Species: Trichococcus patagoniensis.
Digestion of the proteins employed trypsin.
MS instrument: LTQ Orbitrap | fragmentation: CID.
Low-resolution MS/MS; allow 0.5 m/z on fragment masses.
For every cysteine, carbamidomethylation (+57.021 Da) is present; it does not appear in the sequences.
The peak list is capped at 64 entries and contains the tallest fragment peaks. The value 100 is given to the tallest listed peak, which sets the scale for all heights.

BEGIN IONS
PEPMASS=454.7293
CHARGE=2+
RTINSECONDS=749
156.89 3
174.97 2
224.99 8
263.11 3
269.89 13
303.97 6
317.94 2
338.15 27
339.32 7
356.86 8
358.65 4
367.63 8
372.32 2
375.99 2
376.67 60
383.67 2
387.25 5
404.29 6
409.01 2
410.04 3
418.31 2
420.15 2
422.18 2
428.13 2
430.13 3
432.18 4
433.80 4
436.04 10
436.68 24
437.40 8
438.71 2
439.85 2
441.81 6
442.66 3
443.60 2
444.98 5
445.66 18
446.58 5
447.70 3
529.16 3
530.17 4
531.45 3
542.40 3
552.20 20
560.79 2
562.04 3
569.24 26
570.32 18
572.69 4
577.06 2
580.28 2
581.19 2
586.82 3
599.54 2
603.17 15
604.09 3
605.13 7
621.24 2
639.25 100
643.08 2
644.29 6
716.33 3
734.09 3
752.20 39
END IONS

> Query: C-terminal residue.
R (arginine).

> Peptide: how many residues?
8 residues in total.

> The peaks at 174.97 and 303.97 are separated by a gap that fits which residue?
The residue mass of glutamate (E) is 129.04, which matches the gap of 129.00.

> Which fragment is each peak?
174.97: y1 +R | 303.97: y2 +E | 552.20: y4 +TM[Oxidation] | 639.25: y5 +S | 752.20: y6 +I | 376.67: y6^2 | 269.89: b3 +GVI | 605.13: b6 +STM[Oxidation] | 445.66: precursor-H2O^2

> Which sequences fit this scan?
1. GVISTM[Oxidation]ER (firm, 99%)

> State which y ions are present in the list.
y1, y2, y4, y5 and y6.